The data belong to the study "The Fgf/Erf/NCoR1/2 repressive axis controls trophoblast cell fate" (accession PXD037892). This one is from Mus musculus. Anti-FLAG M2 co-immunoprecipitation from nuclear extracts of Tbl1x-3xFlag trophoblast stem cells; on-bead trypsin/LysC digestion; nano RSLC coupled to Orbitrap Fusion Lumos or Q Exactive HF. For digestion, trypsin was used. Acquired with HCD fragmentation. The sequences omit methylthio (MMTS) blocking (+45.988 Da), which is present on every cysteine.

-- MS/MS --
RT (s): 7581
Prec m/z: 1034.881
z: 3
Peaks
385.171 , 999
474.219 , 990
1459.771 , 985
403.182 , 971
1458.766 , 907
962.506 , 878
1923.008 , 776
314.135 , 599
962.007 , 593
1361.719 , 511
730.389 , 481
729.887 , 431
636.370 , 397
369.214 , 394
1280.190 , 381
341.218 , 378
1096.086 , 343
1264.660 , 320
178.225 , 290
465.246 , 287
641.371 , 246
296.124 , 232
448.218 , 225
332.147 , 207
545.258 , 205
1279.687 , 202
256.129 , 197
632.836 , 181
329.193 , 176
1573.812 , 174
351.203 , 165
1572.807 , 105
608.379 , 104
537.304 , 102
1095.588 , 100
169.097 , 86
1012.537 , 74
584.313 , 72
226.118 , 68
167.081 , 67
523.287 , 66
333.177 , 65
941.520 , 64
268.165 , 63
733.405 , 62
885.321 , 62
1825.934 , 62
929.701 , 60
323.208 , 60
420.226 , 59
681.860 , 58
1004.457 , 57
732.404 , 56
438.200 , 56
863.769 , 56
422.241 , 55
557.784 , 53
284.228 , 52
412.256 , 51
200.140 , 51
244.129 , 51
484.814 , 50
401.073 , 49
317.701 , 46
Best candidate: [+42.0106]-STTAAAPTGIPAVPGPVNPPPPEVSNPSKPGR
Probability: 90%
Formula: C137H220N38O44 | Monoisotopic mass: 3101.6146 Da | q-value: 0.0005 | Protein: Bromodomain-containing protein 3 (Brd3, Q8K2F0) | Precursor neutral mass: 3101.621 Da | Order not fixed by the main ion series: S1-T3, P7-I10, P11-V13, G15-V17, P22-E23, V24-N26, P27-K29, P30-R32
Explained peaks: 169.097 int AP, 226.118 int TAA-H2O, 244.129 int TAA, 256.129 int PTG, 268.165 int GIP, 314.135 b3-H2O, 329.193 y3, 332.147 b3, 351.203 int VPGP, 369.214 int PTGI, 385.171 b4-H2O, 403.182 b4, 422.241 int PAVPG, 465.246 int PGPVN, 474.219 b5, 537.304 int PTGIPA, 545.258 b6, 584.313 y11++, 632.836 y12++, 641.371 y6, 729.887 y14++, 730.389 y14++ iso1, 941.520 y9, 962.007 y19++, 962.506 y19++ iso1, 1095.588 y22++, 1264.660 y12, 1279.687 y26++, 1280.190 y26++ iso1, 1361.719 y13, 1458.766 y14, 1459.771 y14 iso1, 1572.807 y15, 1573.812 y15 iso1, 1825.934 y18, 1923.008 y19